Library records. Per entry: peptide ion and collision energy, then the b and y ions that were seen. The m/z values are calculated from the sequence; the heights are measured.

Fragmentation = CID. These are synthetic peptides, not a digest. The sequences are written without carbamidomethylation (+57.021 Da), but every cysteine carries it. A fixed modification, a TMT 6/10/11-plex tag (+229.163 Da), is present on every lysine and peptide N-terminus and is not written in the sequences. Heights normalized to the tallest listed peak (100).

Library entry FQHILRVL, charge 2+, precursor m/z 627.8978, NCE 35
231.170   1.00 y2
307.223   3.00 y5²⁺
375.753   1.00 y6²⁺
377.239   12.00 b1
378.224   16.00 b4²⁺
387.271   5.00 y3
434.766   11.00 b5²⁺
500.355   11.00 y4
505.297   27.00 b2
512.816   100.00 b6²⁺
562.351   46.00 b7²⁺
613.440   11.00 y5
642.356   21.00 b3
750.498   18.01 y6
755.440   18.01 b4
868.524   11.00 b5
878.557   18.01 y7

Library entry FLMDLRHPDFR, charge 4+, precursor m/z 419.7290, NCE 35
267.637   43.99 y4²⁺
314.175   100.00 y7³⁺
322.187   12.00 y2
352.518   1.00 y8³⁺
377.239   2.00 b1
381.550   4.00 b7³⁺
396.198   2.00 y9³⁺
437.214   6.00 y3
452.243   2.00 b9³⁺
470.759   3.00 y7²⁺
490.323   6.00 b2
503.291   6.00 b6²⁺
528.273   6.00 y8²⁺
534.267   3.00 y4
571.821   37.01 b7²⁺
593.793   2.00 y9²⁺
736.390   23.00 b4

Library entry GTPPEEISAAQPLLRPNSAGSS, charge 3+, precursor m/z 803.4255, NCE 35
388.239   2.00 b2
549.799   8.00 y11²⁺
613.828   2.00 y12²⁺
619.268   27.00 y7
649.347   1.00 y13²⁺
684.865   2.00 y14²⁺
711.387   3.00 b5
728.381   3.00 y15²⁺
775.369   23.00 y8
784.923   2.00 y16²⁺
840.430   7.00 b6
849.444   1.00 y17²⁺
888.453   6.00 y9
895.504   100.00 b15²⁺
953.514   6.00 b7
1001.537   7.00 y10
1040.546   3.00 b8
1044.568   6.00 b18²⁺
1080.087   13.00 b19²⁺
1098.590   21.00 y11
1108.597   5.00 b20²⁺
1111.583   2.00 b9
1182.620   4.00 b10
1226.649   3.00 y12
1297.686   2.00 y13
1310.679   7.00 b11

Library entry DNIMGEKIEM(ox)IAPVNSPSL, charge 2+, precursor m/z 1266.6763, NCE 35
459.240   3.70 b2
517.262   3.70 y5
572.324   7.41 b3
703.365   9.88 b4
713.383   53.08 y7
744.910   20.98 b9²⁺
760.386   3.70 b5
784.420   18.52 y8
818.428   22.22 b10²⁺
822.466   2.47 y13²⁺
874.970   37.04 b11²⁺
889.429   22.22 b6
897.504   3.70 y9
910.489   100.00 b12²⁺
959.015   14.82 b13²⁺
981.018   2.47 y16²⁺
1008.549   61.72 b14²⁺
1037.560   7.41 y17²⁺
1044.539   3.70 y10
1065.571   59.28 b15²⁺
1109.087   90.14 b16²⁺
1157.613   6.17 b17²⁺
1173.582   3.70 y11
1201.129   18.52 b18²⁺
1246.687   8.64 b7
1286.666   2.47 y12
1359.771   14.82 b8
1488.813   22.22 b9
1635.849   7.41 b10
1643.924   6.17 y13
1748.933   20.98 b11
1819.970   64.21 b12
1829.988   3.70 y15

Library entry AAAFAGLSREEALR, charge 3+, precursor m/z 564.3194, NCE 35
175.119   10.14 y1
288.203   1.45 y2
301.207   5.80 b1
359.240   18.84 y3
372.244   4.35 b2
387.217   2.90 y6²⁺
430.733   8.70 y7²⁺
443.282   13.05 b3
487.275   2.90 y8²⁺
488.283   14.49 y4
515.786   8.70 y9²⁺
537.817   14.49 b9²⁺
551.304   4.35 y10²⁺
590.350   17.40 b4
602.338   13.05 b10²⁺
617.325   13.05 y5
624.838   2.90 y11²⁺
660.357   5.80 y12²⁺
661.387   13.05 b5
666.859   62.30 b11²⁺
695.875   21.74 y13²⁺
702.378   78.27 b12²⁺
718.409   27.54 b6
758.920   100.00 b13²⁺
831.493   5.80 b7
918.525   2.90 b8

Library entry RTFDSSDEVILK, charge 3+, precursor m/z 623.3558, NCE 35
301.726   1.00 y3²⁺
375.211   37.01 b4²⁺
376.276   38.99 y1
415.781   2.00 y5²⁺
418.727   2.00 b5²⁺
462.243   2.00 b6²⁺
473.295   1.00 y6²⁺
489.360   56.01 y2
519.756   100.00 b7²⁺
560.327   2.00 y8²⁺
584.278   75.00 b8²⁺
602.444   46.00 y3
634.387   58.01 b3
690.354   66.99 b10²⁺
691.374   23.00 y10²⁺
701.512   10.00 y4
746.896   24.00 b11²⁺
749.414   3.00 b4
830.555   22.00 y5
1038.505   2.00 b7
1119.646   6.00 y8
1167.548   3.00 b8
1266.616   5.00 b9

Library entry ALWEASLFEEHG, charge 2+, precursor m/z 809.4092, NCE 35
301.207   14.82 b1
342.141   7.41 y3
409.688   18.52 y7²⁺
414.291   11.11 b2
445.206   11.11 y8²⁺
471.183   11.11 y4
600.371   25.93 b3
602.767   7.41 y10²⁺
618.252   11.11 y5
659.309   11.11 y11²⁺
729.413   29.64 b4
731.336   25.93 y6
771.893   100.00 b11²⁺
818.368   3.70 y7
887.482   29.64 b6
889.405   11.11 y8
1000.567   33.33 b7
1018.448   7.41 y9
1147.635   29.64 b8
1204.527   11.11 y10
1276.677   37.04 b9
1317.611   7.41 y11
1405.720   70.36 b10

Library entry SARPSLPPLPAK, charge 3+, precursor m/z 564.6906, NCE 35
272.686   22.00 y3²⁺
317.202   1.00 b1
329.228   1.00 y4²⁺
364.716   11.00 b5²⁺
376.276   17.00 y1
377.755   3.00 y5²⁺
388.239   3.00 b2
421.258   22.00 b6²⁺
426.281   58.98 y6²⁺
447.313   17.00 y2
469.785   35.01 b7²⁺
518.311   66.02 b8²⁺
526.339   2.00 y8²⁺
544.366   100.00 y3
574.866   50.00 y9²⁺
623.379   3.00 b10²⁺
652.916   1.00 y10²⁺
657.450   8.00 y4
658.898   6.00 b11²⁺
688.435   5.00 y11²⁺
728.425   1.00 b5
754.502   18.01 y5
841.509   14.00 b6
851.555   20.00 y6
964.639   2.00 y7
1148.724   13.00 y9

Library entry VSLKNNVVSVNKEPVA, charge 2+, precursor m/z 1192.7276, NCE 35
416.271   2.00 b2
529.355   2.00 b3
656.921   2.00 b8²⁺
700.437   3.00 b9²⁺
772.477   6.00 y5
806.993   2.00 b11²⁺
886.520   29.00 y6
928.554   5.00 y13²⁺
985.096   10.00 y14²⁺
985.588   52.98 y7
1000.656   9.00 b5
1028.612   21.00 y15²⁺
1050.143   100.00 b13²⁺
1072.620   21.00 y8
1098.670   18.99 b14²⁺
1114.698   22.00 b6
1148.204   68.99 b15²⁺
1171.688   9.00 y9
1213.767   18.01 b7
1270.757   2.00 y10
1312.835   23.00 b8
1384.800   3.00 y11
1399.867   7.00 b9
1498.843   16.00 y12
1612.979   8.00 b11
1856.101   2.00 y13
1970.237   1.00 b12

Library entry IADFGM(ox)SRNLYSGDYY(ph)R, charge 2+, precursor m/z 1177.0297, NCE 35
343.254   3.00 b1
414.291   7.00 b2
418.149   1.00 y2
529.318   100.00 b3
581.212   49.00 y3
676.387   5.00 b4
696.239   2.00 y4
733.408   4.00 b5
737.312   1.00 y11²⁺
753.260   8.00 y5
800.903   1.00 b12²⁺
839.340   2.00 y13²⁺
840.292   16.00 y6
880.444   17.00 b6
886.927   10.00 b14²⁺
912.874   21.00 y14²⁺
967.476   3.00 b7
968.459   5.00 b15²⁺
970.388   4.00 y15²⁺
1003.356   13.00 y7
1005.906   9.00 y16²⁺
1089.974   10.00 b16²⁺
1116.440   12.00 y8
1123.577   15.00 b8
1230.483   11.00 y9
1237.620   3.00 b9
1350.704   6.00 b10
1386.584   3.00 y10
1473.616   5.00 y11
1513.767   8.00 b11
1600.799   3.00 b12
1620.651   2.00 y12
1657.821   3.00 b13
1677.673   2.00 y13
1772.848   37.99 b14
1824.741   38.99 y14
1935.911   1.00 b15
1939.768   2.00 y15

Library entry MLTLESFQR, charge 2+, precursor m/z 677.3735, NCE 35
269.143   3.00 y4²⁺
303.178   2.00 y2
333.664   16.00 y5²⁺
361.211   39.99 b1
450.246   4.00 y3
474.295   32.01 b2
537.278   91.02 y4
575.342   33.01 b3
666.321   7.00 y5
688.427   27.00 b4
779.405   21.00 y6
817.469   100.00 b5
880.452   49.00 y7
904.501   33.01 b6
993.536   54.98 y8
1051.570   9.00 b7
1179.628   21.00 b8

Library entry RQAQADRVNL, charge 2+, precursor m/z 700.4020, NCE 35
344.193   11.00 y6²⁺
345.213   3.00 y3
386.271   9.00 b1
450.248   16.00 b6²⁺
501.314   87.01 y4
507.770   10.00 y9²⁺
514.330   4.00 b2
528.299   20.00 b7²⁺
577.833   13.00 b8²⁺
585.367   3.00 b3
616.341   3.00 y5
634.855   100.00 b9²⁺
687.378   2.00 y6
713.426   2.00 b4
784.463   4.00 b5
815.437   2.00 y7
886.474   5.00 y8
899.490   96.00 b6
1014.533   14.00 y9